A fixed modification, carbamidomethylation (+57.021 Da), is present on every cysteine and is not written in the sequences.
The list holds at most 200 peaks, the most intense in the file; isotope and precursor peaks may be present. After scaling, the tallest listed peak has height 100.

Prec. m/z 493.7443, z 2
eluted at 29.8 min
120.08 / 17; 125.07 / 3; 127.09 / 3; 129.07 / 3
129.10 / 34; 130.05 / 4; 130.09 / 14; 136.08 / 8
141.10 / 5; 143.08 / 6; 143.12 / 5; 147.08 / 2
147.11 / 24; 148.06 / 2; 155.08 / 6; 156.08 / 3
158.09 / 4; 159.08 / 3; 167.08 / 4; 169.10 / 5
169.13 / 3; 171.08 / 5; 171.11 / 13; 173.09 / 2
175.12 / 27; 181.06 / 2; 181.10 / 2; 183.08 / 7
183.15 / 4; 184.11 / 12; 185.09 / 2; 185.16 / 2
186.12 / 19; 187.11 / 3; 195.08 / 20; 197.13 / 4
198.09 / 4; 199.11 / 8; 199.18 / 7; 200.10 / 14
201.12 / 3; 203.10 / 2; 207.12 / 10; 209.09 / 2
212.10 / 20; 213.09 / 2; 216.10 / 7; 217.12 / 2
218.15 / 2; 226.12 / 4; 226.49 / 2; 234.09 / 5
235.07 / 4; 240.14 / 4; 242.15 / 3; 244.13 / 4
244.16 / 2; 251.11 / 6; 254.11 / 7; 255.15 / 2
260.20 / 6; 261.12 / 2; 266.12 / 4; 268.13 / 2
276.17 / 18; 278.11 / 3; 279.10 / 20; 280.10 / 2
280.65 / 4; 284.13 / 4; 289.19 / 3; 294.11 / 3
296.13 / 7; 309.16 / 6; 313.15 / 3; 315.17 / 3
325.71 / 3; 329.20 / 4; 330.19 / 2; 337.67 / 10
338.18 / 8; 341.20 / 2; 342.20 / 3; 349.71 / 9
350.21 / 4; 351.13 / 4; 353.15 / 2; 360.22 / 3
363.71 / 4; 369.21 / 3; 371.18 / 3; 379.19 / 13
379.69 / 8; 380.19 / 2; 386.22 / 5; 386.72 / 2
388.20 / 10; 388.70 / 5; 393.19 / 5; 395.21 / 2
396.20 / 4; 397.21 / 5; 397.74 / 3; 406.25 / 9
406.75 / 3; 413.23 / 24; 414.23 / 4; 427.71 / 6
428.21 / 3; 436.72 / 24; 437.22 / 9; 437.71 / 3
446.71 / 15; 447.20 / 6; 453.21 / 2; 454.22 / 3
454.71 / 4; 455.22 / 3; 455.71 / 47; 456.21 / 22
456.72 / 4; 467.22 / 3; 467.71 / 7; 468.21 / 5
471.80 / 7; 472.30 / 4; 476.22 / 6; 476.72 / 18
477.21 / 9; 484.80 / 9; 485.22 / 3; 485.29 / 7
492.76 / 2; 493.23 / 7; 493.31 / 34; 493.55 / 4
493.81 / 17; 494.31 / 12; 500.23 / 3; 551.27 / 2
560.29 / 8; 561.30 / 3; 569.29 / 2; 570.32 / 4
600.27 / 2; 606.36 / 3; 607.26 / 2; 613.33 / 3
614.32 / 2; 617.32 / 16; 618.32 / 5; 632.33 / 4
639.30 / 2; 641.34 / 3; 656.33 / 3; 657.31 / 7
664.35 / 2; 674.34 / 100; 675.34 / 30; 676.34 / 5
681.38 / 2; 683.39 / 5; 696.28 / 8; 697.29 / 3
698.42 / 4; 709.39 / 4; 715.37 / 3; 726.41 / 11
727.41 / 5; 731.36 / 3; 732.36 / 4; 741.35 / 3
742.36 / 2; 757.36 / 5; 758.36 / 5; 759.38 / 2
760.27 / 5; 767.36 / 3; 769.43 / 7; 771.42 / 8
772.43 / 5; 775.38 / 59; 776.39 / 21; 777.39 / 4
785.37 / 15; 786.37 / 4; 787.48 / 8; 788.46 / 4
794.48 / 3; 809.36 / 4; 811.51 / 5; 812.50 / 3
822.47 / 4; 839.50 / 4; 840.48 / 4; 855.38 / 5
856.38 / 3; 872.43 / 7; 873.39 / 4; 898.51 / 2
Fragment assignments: 120.08 [immonium F], 158.09 [y1-NH3], 159.08 [internal TG], 171.11 [internal PT-CO], 175.12 [y1], 181.10 [internal PT-H2O], 184.11 [a2], 195.08 [b2-NH3], 198.09 [internal TGG-H2O], 199.11 [internal PT], 212.10 [b2], 216.10 [internal TGG], 276.17 [y2], 280.65 [y4++], 296.13 [b3-NH3], 309.16 [y5++], 313.15 [b3], 337.67 [y6++], 353.15 [b4-NH3], 379.19 [y7-H2O++], 379.69 [y7-H2O++ iso1], 380.19 [y7-H2O++ iso2], 388.20 [y7++], 388.70 [y7++ iso1], 395.21 [y3-H2O], 396.20 [y3-NH3], 413.23 [y3], 414.23 [y3 iso1], 427.71 [y8-H2O++], 428.21 [y8-NH3++], 436.72 [y8++], 437.22 [y8++ iso1], 560.29 [y4], 561.30 [y4 iso1], 617.32 [y5], 618.32 [y5 iso1], 656.33 [y6-H2O], 657.31 [y6-NH3], 674.34 [y6], 675.34 [y6 iso1], 676.34 [y6 iso2], 775.38 [y7], 776.39 [y7 iso1], 777.39 [y7 iso2]
Putative IDs: {"NPTGGFHTR": "very high"}
Mods: none; Formula: C42H63N15O13; Theoretical neutral mass: 985.4730 Da; Precursor mass error: +1.1 ppm; Share of listed intensity explained: 39%; Bond coverage: 8 of 8; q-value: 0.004; Precursor neutral mass: 985.474 Da; Order not shown by the fragments: none

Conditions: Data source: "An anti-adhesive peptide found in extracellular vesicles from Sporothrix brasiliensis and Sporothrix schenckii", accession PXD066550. Sample organism: Sporothrix sp. The protein sample was treated with trypsin for digestion. Measured on Orbitrap Exploris 480 (HCD).